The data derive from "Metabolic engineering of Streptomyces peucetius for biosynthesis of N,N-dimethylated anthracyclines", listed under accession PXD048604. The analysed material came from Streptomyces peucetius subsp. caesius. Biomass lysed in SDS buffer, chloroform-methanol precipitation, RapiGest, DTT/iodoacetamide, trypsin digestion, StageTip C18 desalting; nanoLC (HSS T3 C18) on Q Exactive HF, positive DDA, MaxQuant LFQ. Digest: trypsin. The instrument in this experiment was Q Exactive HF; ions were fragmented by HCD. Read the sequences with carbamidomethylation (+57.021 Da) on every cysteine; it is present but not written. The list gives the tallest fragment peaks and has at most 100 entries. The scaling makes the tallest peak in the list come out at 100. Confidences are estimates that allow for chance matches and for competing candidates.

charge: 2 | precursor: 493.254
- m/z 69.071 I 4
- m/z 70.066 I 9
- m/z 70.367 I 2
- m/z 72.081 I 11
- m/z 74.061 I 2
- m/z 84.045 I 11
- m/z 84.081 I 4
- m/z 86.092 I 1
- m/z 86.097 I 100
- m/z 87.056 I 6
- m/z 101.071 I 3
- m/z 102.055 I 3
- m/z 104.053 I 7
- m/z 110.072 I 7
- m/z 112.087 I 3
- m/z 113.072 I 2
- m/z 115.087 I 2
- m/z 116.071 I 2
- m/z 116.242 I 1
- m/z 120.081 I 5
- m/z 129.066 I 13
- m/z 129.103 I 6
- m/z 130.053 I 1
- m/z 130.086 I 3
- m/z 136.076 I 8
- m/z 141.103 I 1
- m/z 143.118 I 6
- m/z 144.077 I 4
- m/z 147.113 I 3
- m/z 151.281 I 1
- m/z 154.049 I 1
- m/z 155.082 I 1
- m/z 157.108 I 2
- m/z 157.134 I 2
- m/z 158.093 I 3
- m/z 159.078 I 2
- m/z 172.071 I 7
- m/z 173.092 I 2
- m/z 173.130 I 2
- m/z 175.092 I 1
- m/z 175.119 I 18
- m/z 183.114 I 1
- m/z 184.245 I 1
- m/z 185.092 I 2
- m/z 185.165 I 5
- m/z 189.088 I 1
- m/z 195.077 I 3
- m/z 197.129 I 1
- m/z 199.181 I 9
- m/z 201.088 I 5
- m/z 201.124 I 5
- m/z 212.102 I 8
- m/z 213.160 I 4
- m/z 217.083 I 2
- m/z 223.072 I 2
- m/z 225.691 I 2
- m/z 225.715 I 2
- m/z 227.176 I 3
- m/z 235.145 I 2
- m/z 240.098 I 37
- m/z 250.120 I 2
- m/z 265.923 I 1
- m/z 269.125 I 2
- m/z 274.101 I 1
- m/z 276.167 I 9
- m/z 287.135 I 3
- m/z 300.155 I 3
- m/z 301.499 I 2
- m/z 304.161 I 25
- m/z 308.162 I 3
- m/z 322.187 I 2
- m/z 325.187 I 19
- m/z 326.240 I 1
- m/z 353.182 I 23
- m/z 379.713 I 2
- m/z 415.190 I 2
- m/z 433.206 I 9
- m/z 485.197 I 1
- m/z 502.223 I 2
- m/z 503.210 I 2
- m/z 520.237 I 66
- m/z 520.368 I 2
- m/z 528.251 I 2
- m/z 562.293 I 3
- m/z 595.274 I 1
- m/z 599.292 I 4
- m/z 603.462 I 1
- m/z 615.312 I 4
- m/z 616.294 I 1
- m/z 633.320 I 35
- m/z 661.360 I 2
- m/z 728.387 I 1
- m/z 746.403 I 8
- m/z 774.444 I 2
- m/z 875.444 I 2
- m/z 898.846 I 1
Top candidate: (pyro)-QQILSEER - 99%
Modified residues: cyclisation to pyroglutamate on the N-terminus; Elemental formula: C41H68N12O16; Calculated monoisotopic mass: 984.4876 Da; Matched intensity: 68%; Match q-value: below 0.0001; Residues whose order the peaks leave open: Q1-Q2
Fragment annotation: L/I immonium = 86.097, y4 = 520.237, b2 = 240.098, y5 = 633.320, y2 = 304.161, b3 = 353.182, a3 = 325.187, y1 = 175.119, a1 = 84.045, y3 = 433.206, internal-IL-CO = 199.181, y6 = 746.403, a2 = 212.102, internal-LS = 201.124, y5-H2O = 615.312, y1-NH3 = 158.093, R-NH3 immonium = 112.087, y2-NH3 = 287.135, E immonium = 102.055, y5-H2O++ = 308.162, internal-IL = 227.176, Q immonium = 101.071, b2-NH3 = 223.072, y4-NH3 = 503.210, y4-H2O = 502.223, internal-LS-CO = 173.130, y3-H2O = 415.190, y1-H2O = 157.108, internal-SE = 217.083, internal-LS-H2O = 183.114, y5-NH3 = 616.294, y6-H2O = 728.387, internal-SE-CO = 189.088